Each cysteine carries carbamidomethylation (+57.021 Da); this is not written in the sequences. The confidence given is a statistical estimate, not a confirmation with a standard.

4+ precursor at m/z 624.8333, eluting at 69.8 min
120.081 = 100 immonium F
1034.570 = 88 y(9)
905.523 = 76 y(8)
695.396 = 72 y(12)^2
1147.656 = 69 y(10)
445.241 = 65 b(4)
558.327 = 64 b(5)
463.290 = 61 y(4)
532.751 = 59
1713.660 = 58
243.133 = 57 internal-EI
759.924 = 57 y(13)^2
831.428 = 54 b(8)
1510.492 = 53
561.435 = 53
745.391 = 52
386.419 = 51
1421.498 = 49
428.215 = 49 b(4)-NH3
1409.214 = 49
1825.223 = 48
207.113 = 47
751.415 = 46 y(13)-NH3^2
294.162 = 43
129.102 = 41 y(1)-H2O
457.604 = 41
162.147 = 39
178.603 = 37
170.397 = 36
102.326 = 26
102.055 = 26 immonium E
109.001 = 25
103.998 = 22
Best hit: KTSQIGESFEEILEETVISTKK
Conf.: probable
PTMs: none; Explained intensity: 54%; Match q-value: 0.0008; From protein: Alpha-internexin (INA, Q16352); Neutral mass: 2495.304 Da

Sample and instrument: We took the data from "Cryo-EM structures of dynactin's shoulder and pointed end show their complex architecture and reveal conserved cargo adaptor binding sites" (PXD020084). The biological source of the sample is Homo sapiens. Sample conditions: run type: fraction series; material: purified dynactin complex from brain; treatment: BS3 crosslinking; dose: 1.5 mM BS3; time: 2 hours crosslinking at 4 °C; extract: strong cation exchange crosslink enrichment; fraction: SCX fractions 24-27. The protease used was trypsin. Spectra from Orbitrap Fusion Lumos.